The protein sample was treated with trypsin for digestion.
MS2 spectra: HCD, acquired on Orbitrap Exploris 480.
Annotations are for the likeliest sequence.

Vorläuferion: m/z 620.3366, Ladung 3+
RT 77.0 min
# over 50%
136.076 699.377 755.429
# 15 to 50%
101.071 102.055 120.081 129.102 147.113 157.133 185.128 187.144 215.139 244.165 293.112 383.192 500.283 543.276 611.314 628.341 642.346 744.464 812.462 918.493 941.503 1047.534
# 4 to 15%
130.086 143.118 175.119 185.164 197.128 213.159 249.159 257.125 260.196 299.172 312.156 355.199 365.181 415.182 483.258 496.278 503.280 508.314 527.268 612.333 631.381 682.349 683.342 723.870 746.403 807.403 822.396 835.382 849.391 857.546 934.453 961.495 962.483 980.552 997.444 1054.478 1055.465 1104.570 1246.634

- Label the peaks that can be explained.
    101.071 imm(Q)
  102.055 imm(E)
  129.102 y1-H2O
  130.086 y1-NH3
  136.076 imm(Y)
  147.113 y1
  157.133 internal AI-CO
  185.128 internal AI
  185.164 a2
  213.159 b2
  244.165 y2
  257.125 internal QQ
  293.112 internal YE
  355.199 y3-NH3
  415.182 internal DDAI
  483.258 y4-NH3
  500.283 y4
  611.314 y5-NH3
  628.341 y5
  642.346 b6
  682.349 y6-NH3
  699.377 y6
  755.429 b7
  812.462 y7
  918.493 b8
  941.503 y8
  1047.534 b9
  1104.570 y9

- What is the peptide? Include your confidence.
  VLKDDAIYEIAQQQPK
ID confidence: very high

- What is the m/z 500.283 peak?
  At m/z 500.283 the ion is y4, which denotes the last 4 residues (QQPK), charge 1+.

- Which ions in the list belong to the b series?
  b2, b6, b7, b8 and b9.

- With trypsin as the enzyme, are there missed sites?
  1 (after K3).

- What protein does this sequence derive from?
  Ribonuclease D (rnd, Q1MIW2, Rhizobium johnstonii), residues 234 to 249; the same sequence is also encoded elsewhere (other genes: 1).